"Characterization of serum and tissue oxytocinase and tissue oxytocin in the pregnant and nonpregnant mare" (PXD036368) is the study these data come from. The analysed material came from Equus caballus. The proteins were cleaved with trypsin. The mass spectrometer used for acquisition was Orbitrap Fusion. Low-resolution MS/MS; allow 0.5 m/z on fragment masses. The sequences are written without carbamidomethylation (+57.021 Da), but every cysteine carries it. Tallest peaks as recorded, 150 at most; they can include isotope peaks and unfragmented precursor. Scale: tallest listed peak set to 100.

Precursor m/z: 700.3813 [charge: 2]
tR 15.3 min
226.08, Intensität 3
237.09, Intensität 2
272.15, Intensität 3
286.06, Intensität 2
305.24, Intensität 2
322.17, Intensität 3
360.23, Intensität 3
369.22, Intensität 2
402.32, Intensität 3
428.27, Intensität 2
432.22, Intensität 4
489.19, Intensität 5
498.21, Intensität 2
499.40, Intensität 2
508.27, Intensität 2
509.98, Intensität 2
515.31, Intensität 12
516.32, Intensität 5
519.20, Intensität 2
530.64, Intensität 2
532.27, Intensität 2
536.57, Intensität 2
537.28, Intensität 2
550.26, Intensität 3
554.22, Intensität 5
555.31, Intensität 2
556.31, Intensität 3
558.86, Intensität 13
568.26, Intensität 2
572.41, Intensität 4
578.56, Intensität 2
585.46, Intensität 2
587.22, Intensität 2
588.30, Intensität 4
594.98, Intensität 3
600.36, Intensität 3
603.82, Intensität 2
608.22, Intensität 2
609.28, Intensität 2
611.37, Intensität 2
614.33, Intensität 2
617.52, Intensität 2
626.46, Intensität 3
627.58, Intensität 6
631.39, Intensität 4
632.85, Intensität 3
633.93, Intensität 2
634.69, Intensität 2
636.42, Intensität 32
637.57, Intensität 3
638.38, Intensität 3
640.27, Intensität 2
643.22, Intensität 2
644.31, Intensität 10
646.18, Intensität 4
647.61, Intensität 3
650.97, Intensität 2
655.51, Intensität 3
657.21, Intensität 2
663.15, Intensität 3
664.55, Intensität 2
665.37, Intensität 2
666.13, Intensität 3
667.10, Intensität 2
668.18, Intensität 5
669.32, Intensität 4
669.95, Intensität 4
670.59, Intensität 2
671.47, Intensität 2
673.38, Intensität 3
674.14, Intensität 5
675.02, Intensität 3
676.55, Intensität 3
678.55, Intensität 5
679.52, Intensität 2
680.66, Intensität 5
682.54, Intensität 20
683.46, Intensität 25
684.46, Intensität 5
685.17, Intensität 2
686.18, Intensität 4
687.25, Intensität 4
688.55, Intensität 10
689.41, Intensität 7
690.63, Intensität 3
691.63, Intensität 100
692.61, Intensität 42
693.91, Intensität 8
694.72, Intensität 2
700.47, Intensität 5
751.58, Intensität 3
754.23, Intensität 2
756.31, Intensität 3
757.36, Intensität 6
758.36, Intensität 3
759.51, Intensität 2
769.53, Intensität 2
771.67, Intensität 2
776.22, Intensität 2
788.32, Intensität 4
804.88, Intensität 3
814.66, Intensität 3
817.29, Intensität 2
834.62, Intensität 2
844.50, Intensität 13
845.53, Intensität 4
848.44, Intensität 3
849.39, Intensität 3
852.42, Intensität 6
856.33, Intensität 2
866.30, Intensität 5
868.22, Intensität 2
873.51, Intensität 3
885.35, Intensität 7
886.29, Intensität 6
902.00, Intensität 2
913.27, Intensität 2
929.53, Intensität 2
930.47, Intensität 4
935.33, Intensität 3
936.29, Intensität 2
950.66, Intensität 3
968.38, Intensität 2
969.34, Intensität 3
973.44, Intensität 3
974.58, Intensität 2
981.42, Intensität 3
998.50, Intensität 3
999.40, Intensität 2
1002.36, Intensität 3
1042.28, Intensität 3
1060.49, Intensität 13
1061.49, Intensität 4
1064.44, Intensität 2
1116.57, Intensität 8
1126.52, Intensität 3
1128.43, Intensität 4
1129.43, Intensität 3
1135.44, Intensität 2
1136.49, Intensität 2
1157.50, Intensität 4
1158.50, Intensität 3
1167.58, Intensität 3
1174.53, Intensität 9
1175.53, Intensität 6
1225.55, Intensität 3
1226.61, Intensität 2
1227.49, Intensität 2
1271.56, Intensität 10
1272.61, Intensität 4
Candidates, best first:
1. KPNSESLELQVR (very high, 99%)
Calculated mass: 1398.7467 Da | Precursor error: +1.0 ppm | Cleavages seen: 11 of 11 | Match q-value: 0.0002 | Protein: Extended synaptotagmin-1 (ESYT1, A0A9L0S221) | Taxon: Equus caballus | Observed mass: 1398.748 Da
Peaks accounted for:
515.31: y4
644.31: y5
757.36: y6
844.50: y7
973.44: y8
1060.49: y9
1174.53: y10
1271.56: y11
636.42: y11++
226.08: b2
643.22: b6
756.31: b7
885.35: b8
998.50: b9
1126.52: b10
1225.55: b11
498.21: y4-NH3
1157.50: y10-NH3
322.17: b3-H2O
981.42: b9-NH3
691.63: precursor-H2O++
516.32: y4 isotope
758.36: y6 isotope
845.53: y7 isotope
974.58: y8 isotope
999.40: b9 isotope
1061.49: y9 isotope
1158.50: y10-NH3 isotope
1175.53: y10 isotope
1226.61: b11 isotope
1272.61: y11 isotope